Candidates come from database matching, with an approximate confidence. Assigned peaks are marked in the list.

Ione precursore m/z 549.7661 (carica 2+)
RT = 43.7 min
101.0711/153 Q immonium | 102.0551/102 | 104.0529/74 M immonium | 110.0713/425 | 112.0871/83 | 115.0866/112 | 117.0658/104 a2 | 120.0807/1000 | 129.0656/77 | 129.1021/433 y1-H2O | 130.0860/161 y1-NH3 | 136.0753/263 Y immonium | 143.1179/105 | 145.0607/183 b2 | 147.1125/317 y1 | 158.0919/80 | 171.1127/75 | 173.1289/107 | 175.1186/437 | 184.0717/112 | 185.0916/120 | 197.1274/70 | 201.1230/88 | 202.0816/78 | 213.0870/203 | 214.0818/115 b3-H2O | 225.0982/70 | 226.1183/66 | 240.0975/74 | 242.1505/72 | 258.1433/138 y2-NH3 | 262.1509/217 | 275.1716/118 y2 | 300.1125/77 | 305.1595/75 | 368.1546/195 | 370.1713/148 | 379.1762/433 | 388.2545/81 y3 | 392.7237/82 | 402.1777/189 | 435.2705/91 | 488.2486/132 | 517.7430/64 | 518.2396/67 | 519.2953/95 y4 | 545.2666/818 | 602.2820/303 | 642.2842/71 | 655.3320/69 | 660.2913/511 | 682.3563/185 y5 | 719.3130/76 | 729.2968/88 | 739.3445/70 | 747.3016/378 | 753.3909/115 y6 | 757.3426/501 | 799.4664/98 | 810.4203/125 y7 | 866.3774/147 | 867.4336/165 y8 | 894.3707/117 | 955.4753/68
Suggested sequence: GSSGGAYMLQK 99%
Mods: none
Formula: C46H75N13O16S
Calculated monoisotopic mass: 1097.5175 Da
Bond coverage: 9 of 10
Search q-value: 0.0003
Order not shown by the fragments: G1-S2

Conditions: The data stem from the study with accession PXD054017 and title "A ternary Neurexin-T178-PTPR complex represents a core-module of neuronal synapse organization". The study's record names Mus musculus and Rattus norvegicus. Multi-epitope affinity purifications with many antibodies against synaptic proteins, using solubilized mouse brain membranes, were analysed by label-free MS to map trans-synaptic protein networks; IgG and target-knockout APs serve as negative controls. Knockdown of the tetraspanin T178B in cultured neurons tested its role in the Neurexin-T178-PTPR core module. The sample: material: brain membrane fraction; treatment: none (input membranes); method: Q Exactive HF-X, HCD top25. Digested with trypsin. Fragmentation method: HCD.